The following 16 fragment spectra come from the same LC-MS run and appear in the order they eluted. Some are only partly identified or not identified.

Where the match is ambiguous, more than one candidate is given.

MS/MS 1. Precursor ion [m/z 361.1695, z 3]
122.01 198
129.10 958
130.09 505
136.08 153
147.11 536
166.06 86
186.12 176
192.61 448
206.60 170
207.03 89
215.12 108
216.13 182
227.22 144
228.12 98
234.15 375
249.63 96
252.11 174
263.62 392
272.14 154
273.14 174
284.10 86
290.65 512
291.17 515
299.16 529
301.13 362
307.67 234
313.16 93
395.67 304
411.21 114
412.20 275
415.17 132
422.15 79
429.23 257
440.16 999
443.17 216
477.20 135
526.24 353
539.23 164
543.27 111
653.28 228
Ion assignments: 440.16: y4, 129.10: y1-H2O, 147.11: y1, 291.17: y3, 130.09: y1-NH3, 263.62: b4-NH3^2+, 234.15: y2, 301.13: int YH, 526.24: b4-NH3, 395.67: y7^2+, 412.20: b3-NH3, 429.23: b3, 653.28: y6, 216.13: y2-H2O, 252.11: int HN, 273.14: int YH-CO, 206.60: b3-NH3^2+, 539.23: y5, 272.14: b4^2+, 136.08: imm(Y), 477.20: y8^2+, 415.17: int YHN, 411.21: b3-H2O, 543.27: b4, 215.12: b3^2+, 313.16: b5-NH3^2+, 207.03: int C[+45.9877]G, 422.15: y4-H2O
Call: KYHNVC[+45.9877]GSK
Confidence: strong, 90%
Runners-up: -
Protein match: Heterogeneous nuclear ribonucleoprotein A/B (hnrnpabb, Q6NYA1)
Location: 190-198
Neutral mass: 1080.487 Da

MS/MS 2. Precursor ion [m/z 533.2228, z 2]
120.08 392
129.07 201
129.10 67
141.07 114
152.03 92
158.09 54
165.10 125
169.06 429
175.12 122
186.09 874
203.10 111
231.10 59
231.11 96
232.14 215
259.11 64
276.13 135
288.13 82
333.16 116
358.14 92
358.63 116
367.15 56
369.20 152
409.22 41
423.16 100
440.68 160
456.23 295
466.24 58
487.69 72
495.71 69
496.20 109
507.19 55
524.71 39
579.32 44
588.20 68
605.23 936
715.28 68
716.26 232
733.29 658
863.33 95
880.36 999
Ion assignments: 880.36: y7, 605.23: y5, 186.09: b2, 733.29: y6, 169.06: b2-NH3, 120.08: imm(F), 456.23: y4, 716.26: y6-NH3, 232.14: y2, 440.68: y7^2+, 369.20: y3, 276.13: int QF, 175.12: y1, 333.16: b3, 358.63: y6-NH3^2+, 496.20: y8-NH3^2+, 863.33: y7-NH3, 358.14: y6-H2O^2+, 495.71: y8-H2O^2+, 588.20: y5-NH3, 715.28: y6-H2O, 367.15: y6^2+, 158.09: a2, 524.71: precursor-NH3^2+
Call: GQFQC[+45.9877]SHGR
Confidence: strong, 90%
Runners-up: -
Protein match: Uncharacterized protein si:dkey-88l16.3 isoform X1 (si:dkey-88l16.3, A0AC58GLH5)
Location: 2757-2765
Neutral mass: 1064.431 Da

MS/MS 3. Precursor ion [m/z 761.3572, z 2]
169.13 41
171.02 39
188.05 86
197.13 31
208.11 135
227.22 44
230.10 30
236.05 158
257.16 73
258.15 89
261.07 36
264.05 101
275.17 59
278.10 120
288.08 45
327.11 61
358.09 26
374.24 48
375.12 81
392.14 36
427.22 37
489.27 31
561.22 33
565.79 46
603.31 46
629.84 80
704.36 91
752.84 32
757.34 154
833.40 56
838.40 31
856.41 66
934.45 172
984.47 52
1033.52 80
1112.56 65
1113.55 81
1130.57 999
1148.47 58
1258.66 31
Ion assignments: 1130.57: y10, 934.45: y8, 236.05: a2, 278.10: int C[+45.9877]K, 264.05: b2, 704.36: y6, 258.15: y2-NH3, 375.12: b3-NH3, 1113.55: y10-NH3, 629.84: y11^2+, 1033.52: y9, 257.16: y2-H2O, 1112.56: y10-H2O, 275.17: y2, 1148.47: b10, 833.40: y7, 374.24: y3, 603.31: y5, 565.79: y10^2+, 169.13: int PV-CO, 427.22: int PVTE, 392.14: b3, 752.84: precursor-NH3^2+, 1258.66: y11, 197.13: int PV, 489.27: y4
Call: NC[+45.9877]KPVTETNDVQK
Confidence: strong, 90%
Runners-up: -
Protein match: RNA transcription, translation and transport factor protein (rtraf, Q7ZUH1)
Location: 101-113
Neutral mass: 1520.700 Da

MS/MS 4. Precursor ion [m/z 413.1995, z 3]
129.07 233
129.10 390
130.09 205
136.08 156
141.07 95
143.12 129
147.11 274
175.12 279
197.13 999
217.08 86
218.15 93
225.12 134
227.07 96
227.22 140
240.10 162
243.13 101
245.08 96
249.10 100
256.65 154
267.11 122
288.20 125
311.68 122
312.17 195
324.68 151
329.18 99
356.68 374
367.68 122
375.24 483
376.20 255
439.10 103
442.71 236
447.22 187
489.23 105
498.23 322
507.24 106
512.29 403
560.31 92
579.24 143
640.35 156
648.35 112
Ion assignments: 197.13: a2, 375.24: y3, 512.29: y4, 498.23: y8-H2O^2+, 175.12: y1, 376.20: y6-H2O^2+, 442.71: y7^2+, 312.17: y5-NH3^2+, 640.35: y5, 256.65: y4^2+, 225.12: b2, 288.20: y2, 311.68: y5-H2O^2+, 507.24: y8^2+, 243.13: int LE, 245.08: int ED, 227.07: int ED-H2O, 217.08: int ED-CO
Call: (pyro)-QLEDEQHSLR
Confidence: very strong, 99%
Runners-up: -
Mass error: +2.6 ppm
Backbone bonds with an ion: 7 of 9
Protein match: Myosin-9 isoform X1 (myh9b, A0AC58J082)
Location: 1336-1345
Neutral mass: 1236.577 Da
Stretches of unproven order: Q1-L2, D4-E5

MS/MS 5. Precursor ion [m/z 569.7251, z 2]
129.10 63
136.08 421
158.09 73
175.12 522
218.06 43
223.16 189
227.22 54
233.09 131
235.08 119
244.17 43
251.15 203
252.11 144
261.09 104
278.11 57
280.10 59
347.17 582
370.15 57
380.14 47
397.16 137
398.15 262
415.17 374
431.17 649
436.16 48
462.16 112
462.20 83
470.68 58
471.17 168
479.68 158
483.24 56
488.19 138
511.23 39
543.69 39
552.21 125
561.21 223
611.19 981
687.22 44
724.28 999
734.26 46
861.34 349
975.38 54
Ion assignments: 724.28: y6, 611.19: y5, 431.17: y7^2+, 347.17: y3, 175.12: y1, 136.08: imm(Y), 415.17: b3, 861.34: y7, 398.15: b3-NH3, 561.21: precursor-NH3^2+, 251.15: int HL, 223.16: int HL-CO, 479.68: y8-NH3^2+, 252.11: int NH, 488.19: y8^2+, 397.16: b3-H2O, 261.09: b2-NH3, 462.20: y4, 158.09: y1-NH3, 278.11: b2, 975.38: y8, 511.23: b4-NH3
Call: YNHLC[+45.9877]DGDR
Confidence: strong, 90%
Runners-up: -
Protein match: Uncharacterized protein si:dkey-88l16.3 isoform X1 (si:dkey-88l16.3, A0AC58GLH5)
Location: 2052-2060
Neutral mass: 1137.436 Da

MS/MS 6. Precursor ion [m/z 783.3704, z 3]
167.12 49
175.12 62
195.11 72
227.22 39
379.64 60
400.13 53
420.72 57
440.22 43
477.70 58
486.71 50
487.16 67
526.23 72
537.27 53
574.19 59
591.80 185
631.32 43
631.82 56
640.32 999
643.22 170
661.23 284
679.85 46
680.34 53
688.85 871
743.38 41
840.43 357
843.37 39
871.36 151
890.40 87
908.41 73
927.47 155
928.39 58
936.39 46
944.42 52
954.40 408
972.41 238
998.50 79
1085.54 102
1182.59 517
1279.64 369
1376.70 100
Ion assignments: 640.32: y13^2+, 688.85: y14^2+, 1182.59: y12, 954.40: b9-H2O, 1279.64: y13, 840.43: y8, 661.23: b6, 972.41: b9, 591.80: y12^2+, 643.22: b6-H2O, 927.47: y9, 871.36: b8, 1085.54: y11, 1376.70: y14, 998.50: y10, 908.41: b9-CH4SO, 195.11: int PP, 526.23: b10-H2O^2+, 487.16: b4, 175.12: y1, 379.64: b7^2+, 574.19: b5, 477.70: b9-H2O^2+, 420.72: y8^2+, 631.82: y13-NH3^2+, 537.27: int PPPSAS, 680.34: y14-NH3^2+, 400.13: b3, 944.42: a9, 486.71: b9^2+, 167.12: int PP-CO, 679.85: y14-H2O^2+, 631.32: y13-H2O^2+, 440.22: int PPSAS, 743.38: y7, 843.37: a8
Call: M(ox)DHSSSPLTPPPSASPSGSLSHR
Confidence: very strong, 99%
Runners-up: -
Mass error: +1.3 ppm
Backbone bonds with an ion: 15 of 22
Neutral mass: 2347.089 Da
Stretches of unproven order: M1-H3, S17-H22

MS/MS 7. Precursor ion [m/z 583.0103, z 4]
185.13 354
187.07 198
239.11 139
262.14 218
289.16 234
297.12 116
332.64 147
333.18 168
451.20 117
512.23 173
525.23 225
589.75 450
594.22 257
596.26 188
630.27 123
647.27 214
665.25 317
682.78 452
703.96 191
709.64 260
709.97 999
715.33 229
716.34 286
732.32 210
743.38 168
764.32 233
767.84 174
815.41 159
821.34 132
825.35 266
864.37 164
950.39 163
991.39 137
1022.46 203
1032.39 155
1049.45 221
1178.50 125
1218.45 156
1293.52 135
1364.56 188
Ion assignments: 682.78: y12^2+, 589.75: y10^2+, 185.13: b2, 825.35: y15^2+, 525.23: y9^2+, 1049.45: y9, 262.14: y2, 647.27: y11^2+, 732.32: y13^2+, 187.07: int DA, 1364.56: y12, 596.26: y16^3+, 767.84: y14^2+, 333.18: y3, 864.37: y7, 239.11: int TH, 1293.52: y11, 1178.50: y10
Call: AIQETHDAVADEGQC[+45.9877]RPEADK
Confidence: strong, 90%
Runners-up: -
Protein match: Ubiquitin carboxyl-terminal hydrolase (uchl1, Q7ZTI4)
Location: 133-153
Neutral mass: 2328.012 Da

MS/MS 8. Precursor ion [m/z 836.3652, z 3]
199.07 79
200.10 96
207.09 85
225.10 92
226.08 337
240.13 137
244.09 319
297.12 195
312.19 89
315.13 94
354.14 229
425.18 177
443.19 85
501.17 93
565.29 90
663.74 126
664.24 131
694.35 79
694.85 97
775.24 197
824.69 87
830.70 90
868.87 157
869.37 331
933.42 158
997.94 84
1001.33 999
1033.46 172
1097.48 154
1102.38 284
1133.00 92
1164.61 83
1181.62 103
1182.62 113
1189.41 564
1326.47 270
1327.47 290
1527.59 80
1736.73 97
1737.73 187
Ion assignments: 1001.33: y9, 1189.41: y11, 226.08: b2-H2O, 244.09: b2, 1327.47: y12 isotope, 1102.38: y10, 1326.47: y12, 354.14: b4-H2O, 775.24: y7, 297.12: b3-H2O, 1737.73: y16 isotope, 425.18: b5-H2O, 868.87: y16^2+, 664.24: y12^2+ isotope, 663.74: y12^2+, 1182.62: b12 isotope, 1181.62: b12, 1736.73: y16, 694.85: b14-H2O^2+ isotope, 200.10: int AGA, 315.13: b3, 501.17: y9^2+, 225.10: int HS, 830.70: precursor-NH3^3+, 312.19: int PIT, 207.09: int HS-H2O, 443.19: b5, 694.35: b14-H2O^2+
Call: ENAGAAEKPITVHSTPEGC[+45.9877]SSAC[+45.9877]R
Confidence: strong, 90%
Runners-up: -
Protein match: Insulin-like growth factor 2 mRNA-binding protein 3 (igf2bp3, Q9PW80)
Location: 234-257
Neutral mass: 2506.074 Da

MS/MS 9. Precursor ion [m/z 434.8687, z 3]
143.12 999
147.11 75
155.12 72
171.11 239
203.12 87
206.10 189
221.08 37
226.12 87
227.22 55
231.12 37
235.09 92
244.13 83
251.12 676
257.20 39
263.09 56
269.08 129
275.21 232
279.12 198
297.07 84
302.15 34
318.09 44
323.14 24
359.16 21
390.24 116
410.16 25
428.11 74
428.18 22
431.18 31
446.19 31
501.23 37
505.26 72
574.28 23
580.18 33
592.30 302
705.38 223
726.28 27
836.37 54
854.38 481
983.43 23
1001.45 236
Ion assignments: 143.12: a2, 251.12: int MF-CO, 854.38: y7, 592.30: y5, 171.11: b2, 1001.45: y8, 275.21: y2, 705.38: y6, 279.12: int MF, 269.08: int FC[+45.9877]-CO, 390.24: y3, 235.09: int C[+45.9877]L-CO, 203.12: int VM-CO, 297.07: int FC[+45.9877], 244.13: y4-H2O^2+, 147.11: y1, 428.11: int MFC[+45.9877], 505.26: y4, 263.09: int C[+45.9877]L, 836.37: y7-H2O, 318.09: int SDD, 257.20: y2-H2O, 231.12: int VM, 501.23: y8^2+, 302.15: b3, 446.19: int SDDK, 431.18: int LSDD, 574.28: y5-H2O, 983.43: y8-H2O, 359.16: int DDK
Call: AVMFC[+45.9877]LSDDKK
Confidence: strong, 90%
Runners-up: -
Protein match: Cofilin-1 (cfl1, Q6TH32)
Location: 36-46
Neutral mass: 1301.584 Da

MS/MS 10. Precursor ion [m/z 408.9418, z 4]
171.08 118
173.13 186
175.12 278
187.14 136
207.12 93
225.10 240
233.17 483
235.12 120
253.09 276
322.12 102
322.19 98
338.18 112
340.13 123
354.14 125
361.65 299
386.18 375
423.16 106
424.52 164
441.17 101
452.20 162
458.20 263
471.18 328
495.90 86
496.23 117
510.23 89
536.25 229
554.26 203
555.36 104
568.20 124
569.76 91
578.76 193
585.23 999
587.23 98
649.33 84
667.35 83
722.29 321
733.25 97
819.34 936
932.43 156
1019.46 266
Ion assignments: 585.23: y4, 819.34: y6, 233.17: a2, 386.18: y9^3+, 471.18: y3, 722.29: y5, 361.65: y5^2+, 175.12: y1, 253.09: int DH, 1019.46: y8, 458.20: y11^3+, 225.10: int HS, 578.76: y9^2+, 424.52: y10^3+, 932.43: y7, 354.14: int TDH, 568.20: y4-NH3, 340.13: int DHS, 235.12: int PH, 496.23: y12^3+ isotope, 338.18: int HSL, 322.12: int DHS-H2O, 441.17: int TDHS, 322.19: y2, 207.12: int PH-CO, 569.76: y9-H2O^2+, 510.23: y8^2+, 495.90: y12^3+
Call: FLTDHSLPHNC[+45.9877]FR
Confidence: strong, 90%
Runners-up: -
Protein match: Unconventional myosin-Ib (myo1b, A0A8M1RIU5)
Location: 496-508
Neutral mass: 1631.738 Da

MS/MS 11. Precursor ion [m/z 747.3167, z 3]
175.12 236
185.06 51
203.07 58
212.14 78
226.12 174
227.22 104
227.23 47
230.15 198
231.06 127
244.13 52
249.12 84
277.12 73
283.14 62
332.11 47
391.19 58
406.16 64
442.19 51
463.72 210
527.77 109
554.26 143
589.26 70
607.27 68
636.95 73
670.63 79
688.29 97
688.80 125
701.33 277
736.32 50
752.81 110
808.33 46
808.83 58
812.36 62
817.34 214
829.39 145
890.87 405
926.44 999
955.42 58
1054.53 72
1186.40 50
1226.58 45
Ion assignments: 926.44: y7, 890.87: y14^2+, 701.33: y5, 175.12: y1, 817.34: y13^2+, 463.72: y7^2+, 230.15: int TK, 226.12: int PQ, 829.39: y6, 554.26: y4, 231.06: b2, 688.80: y11^2+ isotope, 752.81: y12^2+, 527.77: y8^2+, 688.29: y11^2+, 249.12: int FE-CO, 670.63: y16^3+, 212.14: int TK-H2O, 277.12: int FE, 636.95: y15^3+, 1054.53: y8, 589.26: b5-H2O, 607.27: b5, 406.16: int FEE, 812.36: y6-NH3, 203.07: a2, 808.83: y13-H2O^2+ isotope, 391.19: y3, 244.13: int DK, 442.19: b4-H2O, 736.32: b6, 1186.40: b10, 332.11: b3, 808.33: y13-H2O^2+, 1226.58: y10
Call: DDTKFEEC[+45.9877]GDKPQFYTDR
Confidence: strong, 90%
Runners-up: -
Protein match: Sodium/potassium-transporting ATPase subunit beta (atp1b1a, Q6NYH5)
Location: 118-135
Neutral mass: 2238.928 Da

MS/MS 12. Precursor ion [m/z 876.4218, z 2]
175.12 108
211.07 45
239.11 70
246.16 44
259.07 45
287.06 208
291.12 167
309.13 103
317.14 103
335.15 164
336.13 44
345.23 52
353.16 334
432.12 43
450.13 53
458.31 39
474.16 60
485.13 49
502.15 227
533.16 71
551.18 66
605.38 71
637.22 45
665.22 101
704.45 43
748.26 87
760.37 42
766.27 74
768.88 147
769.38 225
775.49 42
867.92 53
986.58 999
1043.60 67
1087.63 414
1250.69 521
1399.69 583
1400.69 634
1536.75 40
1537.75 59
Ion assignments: 986.58: y9, 1400.69: y12 isotope, 1399.69: y12, 1250.69: y11, 1087.63: y10, 353.16: b3, 502.15: b4, 769.38: y13^2+ isotope, 287.06: int HC[+45.9877], 335.15: b3-H2O, 768.88: y13^2+, 175.12: y1, 665.22: b5, 748.26: b6-H2O, 766.27: b6, 605.38: y5, 239.11: int TH, 551.18: int THC[+45.9877]Y, 474.16: a4, 1537.75: y13 isotope, 867.92: precursor-NH3^2+, 450.13: int HC[+45.9877]Y, 345.23: y3, 485.13: b4-NH3, 259.07: int HC[+45.9877]-CO, 637.22: a5, 336.13: b3-NH3, 246.16: y2, 704.45: y6, 775.49: y7, 1536.75: y13, 458.31: y4
Call: NTHC[+45.9877]YTPNAVFIVAR
Confidence: strong, 90%
Runners-up: -
Neutral mass: 1750.829 Da

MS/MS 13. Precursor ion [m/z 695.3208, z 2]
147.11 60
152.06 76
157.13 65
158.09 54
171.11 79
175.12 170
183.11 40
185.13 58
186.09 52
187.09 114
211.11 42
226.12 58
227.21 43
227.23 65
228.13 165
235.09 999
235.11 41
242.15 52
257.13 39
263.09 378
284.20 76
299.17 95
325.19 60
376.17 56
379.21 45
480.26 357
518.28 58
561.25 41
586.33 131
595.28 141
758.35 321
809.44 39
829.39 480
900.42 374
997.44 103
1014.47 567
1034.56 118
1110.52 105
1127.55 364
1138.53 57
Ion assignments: 235.09: a2, 1014.47: y9, 829.39: y7, 263.09: b2, 900.42: y8, 1127.55: y10, 480.26: y4, 758.35: y6, 175.12: y1, 228.13: int LN, 595.28: y5, 1110.52: y10-NH3, 997.44: y9-NH3, 299.17: int LNA, 376.17: b3, 158.09: y1-NH3, 186.09: int NA, 379.21: y3, 561.25: b5, 235.11: int AY, 257.13: int NAA
Call: C[+45.9877]ILNAAYDTGFR
Confidence: strong, 90%
Runners-up: -
Protein match: Vitellogenin 6 precursor (vtg6, A0A8M1NG90)
Location: 1293-1304
Neutral mass: 1388.627 Da

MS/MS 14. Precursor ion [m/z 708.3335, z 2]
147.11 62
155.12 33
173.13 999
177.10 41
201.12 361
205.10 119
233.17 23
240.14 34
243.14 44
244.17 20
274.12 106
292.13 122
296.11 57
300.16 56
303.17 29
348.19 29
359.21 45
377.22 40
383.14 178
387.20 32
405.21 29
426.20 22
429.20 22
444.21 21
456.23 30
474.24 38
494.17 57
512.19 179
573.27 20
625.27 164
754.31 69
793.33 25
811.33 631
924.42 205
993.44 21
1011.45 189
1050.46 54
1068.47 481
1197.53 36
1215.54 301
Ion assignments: 173.13: a2, 811.33: y7, 1068.47: y10, 201.12: b2, 1215.54: y11, 924.42: y8, 1011.45: y9, 512.19: y4, 383.14: y3, 625.27: y5, 292.13: int FGS, 205.10: int FG, 274.12: int FGS-H2O, 754.31: y6, 147.11: y1, 296.11: y2, 494.17: y4-H2O, 300.16: int IGE, 1050.46: y10-H2O, 243.14: int EI, 177.10: int FG-CO, 377.22: a4, 474.24: b5-H2O, 1197.53: y11-H2O, 387.20: b4-H2O, 348.19: b3, 405.21: b4, 793.33: y7-H2O, 429.20: int GEIE, 993.44: y9-H2O
Call: SLFGSIGEIESC[+45.9877]K
Confidence: strong, 90%
Runners-up: -
Neutral mass: 1414.652 Da

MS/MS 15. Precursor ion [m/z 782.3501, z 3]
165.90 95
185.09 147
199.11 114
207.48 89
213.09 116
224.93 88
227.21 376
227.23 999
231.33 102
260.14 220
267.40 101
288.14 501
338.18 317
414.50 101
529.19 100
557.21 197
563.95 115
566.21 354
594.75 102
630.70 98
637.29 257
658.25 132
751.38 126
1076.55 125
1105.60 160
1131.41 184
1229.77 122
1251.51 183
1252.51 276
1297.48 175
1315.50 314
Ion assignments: 288.14: b2, 566.21: y10^2+, 1315.50: y12, 1252.51: y12-CH4SO isotope, 260.14: a2, 557.21: y5, 1131.41: y10, 1251.51: y12-CH4SO, 1297.48: y12-H2O, 658.25: y12^2+
Call: TWLLGMGASIPSPTM[+15.9949]NDSSSC[+45.9877]K
Confidence: weak, 60%
Runners-up: -
Neutral mass: 2344.028 Da

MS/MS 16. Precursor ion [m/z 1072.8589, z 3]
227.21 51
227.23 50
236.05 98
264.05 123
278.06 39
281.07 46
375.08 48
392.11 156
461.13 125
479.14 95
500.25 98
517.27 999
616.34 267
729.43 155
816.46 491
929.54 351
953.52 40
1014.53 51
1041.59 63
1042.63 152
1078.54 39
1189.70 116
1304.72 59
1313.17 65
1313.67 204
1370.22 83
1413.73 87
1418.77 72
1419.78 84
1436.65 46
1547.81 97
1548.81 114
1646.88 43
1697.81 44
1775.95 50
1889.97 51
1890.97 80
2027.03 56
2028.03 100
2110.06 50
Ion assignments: 517.27: y5, 816.46: y8, 929.54: y9, 616.34: y6, 392.11: b3, 729.43: y7, 1042.63: y10, 461.13: b4-H2O, 264.05: b2, 1189.70: y11, 1548.81: y14 isotope, 2028.03: y18 isotope, 500.25: y5-NH3, 236.05: a2, 1547.81: y14, 479.14: b4, 1419.78: y13 isotope, 1890.97: y17 isotope, 1418.77: y13, 1313.17: y25^2+, 1304.72: y12, 2027.03: y18, 1889.97: y17, 375.08: b3-NH3, 1646.88: y15, 278.06: int C[+45.9877]Q
Call: NC[+45.9877]QSLGGNLASVHDQVENDFLLSLVPGSTR
Confidence: strong, 90%
Runners-up: -
Neutral mass: 3215.555 Da

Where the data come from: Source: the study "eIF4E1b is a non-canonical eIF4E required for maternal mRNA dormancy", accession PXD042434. organism=Danio rerio. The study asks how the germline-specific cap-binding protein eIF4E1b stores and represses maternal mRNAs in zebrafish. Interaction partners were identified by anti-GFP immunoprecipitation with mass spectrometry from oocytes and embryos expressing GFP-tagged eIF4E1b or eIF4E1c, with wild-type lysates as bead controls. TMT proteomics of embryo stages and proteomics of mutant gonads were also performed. Digestion protease: trypsin. The data were collected using HCD fragmentation.